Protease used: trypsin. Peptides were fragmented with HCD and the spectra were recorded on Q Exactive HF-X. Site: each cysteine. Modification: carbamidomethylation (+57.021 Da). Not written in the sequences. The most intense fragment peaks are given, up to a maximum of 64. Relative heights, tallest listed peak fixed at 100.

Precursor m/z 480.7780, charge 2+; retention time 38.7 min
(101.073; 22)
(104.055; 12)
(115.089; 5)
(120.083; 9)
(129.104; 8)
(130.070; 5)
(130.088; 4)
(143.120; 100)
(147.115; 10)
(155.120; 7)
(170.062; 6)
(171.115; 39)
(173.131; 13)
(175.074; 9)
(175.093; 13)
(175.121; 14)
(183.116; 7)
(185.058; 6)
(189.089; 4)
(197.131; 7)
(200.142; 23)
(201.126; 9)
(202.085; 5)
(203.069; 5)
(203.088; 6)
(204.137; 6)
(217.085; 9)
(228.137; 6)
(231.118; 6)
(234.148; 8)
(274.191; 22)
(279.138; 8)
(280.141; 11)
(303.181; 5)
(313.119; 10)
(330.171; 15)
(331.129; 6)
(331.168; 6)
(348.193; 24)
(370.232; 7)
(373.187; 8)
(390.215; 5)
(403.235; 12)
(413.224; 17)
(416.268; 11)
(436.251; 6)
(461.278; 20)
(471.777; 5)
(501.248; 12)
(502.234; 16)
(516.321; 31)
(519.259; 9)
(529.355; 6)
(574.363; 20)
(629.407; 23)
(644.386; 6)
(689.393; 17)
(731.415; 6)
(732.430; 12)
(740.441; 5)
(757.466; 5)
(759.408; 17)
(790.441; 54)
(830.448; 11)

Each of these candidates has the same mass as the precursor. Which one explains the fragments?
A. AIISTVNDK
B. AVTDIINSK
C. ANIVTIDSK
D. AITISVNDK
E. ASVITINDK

B, which is AVTDIINSK.

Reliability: 0.99
Ions assigned:
mz,ion
129.104,y1-H2O
130.088,y1-NH3
143.120,a2
147.115,y1
171.115,b2
234.148,y2
330.171,internal TDI
331.168,y3-NH3
348.193,y3
436.251,y8-H2O(2+)
461.278,y4
471.777,p-H2O(2+)
574.363,y5
689.393,y6
790.441,y7
Looks chimeric with: MADDIIAGR (2+), giving y1 175.121, b2 203.088, y3 303.181, y4 416.268, y5 529.355, y6 644.386, y7 759.408, y8 830.448